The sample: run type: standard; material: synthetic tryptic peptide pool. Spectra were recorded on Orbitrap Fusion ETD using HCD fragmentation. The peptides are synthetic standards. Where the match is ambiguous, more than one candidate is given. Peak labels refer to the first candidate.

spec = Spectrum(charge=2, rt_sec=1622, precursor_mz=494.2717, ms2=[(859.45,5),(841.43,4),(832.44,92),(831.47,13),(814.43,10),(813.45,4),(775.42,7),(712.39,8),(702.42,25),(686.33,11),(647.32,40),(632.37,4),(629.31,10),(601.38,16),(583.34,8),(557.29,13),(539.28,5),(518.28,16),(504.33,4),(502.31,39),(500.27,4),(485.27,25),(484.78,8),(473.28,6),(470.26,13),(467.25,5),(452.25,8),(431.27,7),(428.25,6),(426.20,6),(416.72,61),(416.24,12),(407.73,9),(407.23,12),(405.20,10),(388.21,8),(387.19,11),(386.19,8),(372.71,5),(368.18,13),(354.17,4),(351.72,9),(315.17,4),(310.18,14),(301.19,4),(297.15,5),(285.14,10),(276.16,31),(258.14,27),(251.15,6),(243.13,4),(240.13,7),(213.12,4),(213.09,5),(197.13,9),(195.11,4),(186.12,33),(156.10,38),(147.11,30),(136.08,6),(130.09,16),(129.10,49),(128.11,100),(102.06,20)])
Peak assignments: 147.11 y1 | 276.16 y2 | 405.20 y3 | 518.28 y4 | 647.32 y5 | 775.42 y6 | 388.21 y6++ | 832.44 y7 | 416.72 y7++ | 156.10 b1 | 213.12 b2 | 470.26 b4 | 583.34 b5 | 712.39 b6 | 841.43 b7 | 129.10 y1-H2O | 130.09 y1-NH3 | 258.14 y2-H2O | 387.19 y3-H2O | 500.27 y4-H2O | 629.31 y5-H2O | 814.43 y7-H2O | 195.11 b2-H2O | 452.25 b4-H2O | 128.11 a1 | 485.27 parent-H2O++ | 186.12 internal-GK | 243.13 internal-EI | 297.15 internal-GKE-H2O | 315.17 internal-GKE | 428.25 internal-GKEI | 102.06 imm. E
Best candidate: [Acetyl]-IGKEIEEK
Confidence: 90%
Mods: acetylation on the N-terminus | Formula: C43H74N10O16 | Mass error: +0.4 ppm | Share of listed intensity explained: 70% | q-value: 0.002 | Precursor neutral mass: 986.529 Da | Residues whose order the peaks leave open: none